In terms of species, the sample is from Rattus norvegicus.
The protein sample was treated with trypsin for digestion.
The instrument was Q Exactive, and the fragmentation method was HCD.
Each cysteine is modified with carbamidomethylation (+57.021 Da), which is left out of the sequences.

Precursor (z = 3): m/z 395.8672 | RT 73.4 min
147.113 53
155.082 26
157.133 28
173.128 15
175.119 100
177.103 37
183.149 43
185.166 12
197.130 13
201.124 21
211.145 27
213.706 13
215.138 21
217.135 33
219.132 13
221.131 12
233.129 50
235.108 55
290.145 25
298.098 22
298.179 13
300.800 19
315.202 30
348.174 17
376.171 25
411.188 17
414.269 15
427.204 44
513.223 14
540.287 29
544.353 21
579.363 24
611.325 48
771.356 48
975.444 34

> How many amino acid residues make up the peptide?
The peptide has 10 residues.

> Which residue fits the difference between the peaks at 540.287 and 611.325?
The gap amounts to 71.038; the matching residue is alanine (A) at residue mass 71.037.

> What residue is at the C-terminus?
R = arginine.

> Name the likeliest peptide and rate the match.
LPGFCALHDR (secure)

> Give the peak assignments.
175.119 y1; 183.149 a2; 211.145 b2; 290.145 y2; 427.204 y3; 540.287 y4; 611.325 y5; 771.356 y6; 975.444 y8

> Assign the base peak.
That peak, m/z 175.119, is y1: the last residue (R), charge 1+.

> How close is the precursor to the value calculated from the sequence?
The expected m/z is 395.8660, making the error +3.1 ppm.

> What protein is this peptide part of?
LLGL scribble cell polarity complex component 2 (Llgl2, A0A8I5Y153), residues 209 to 218.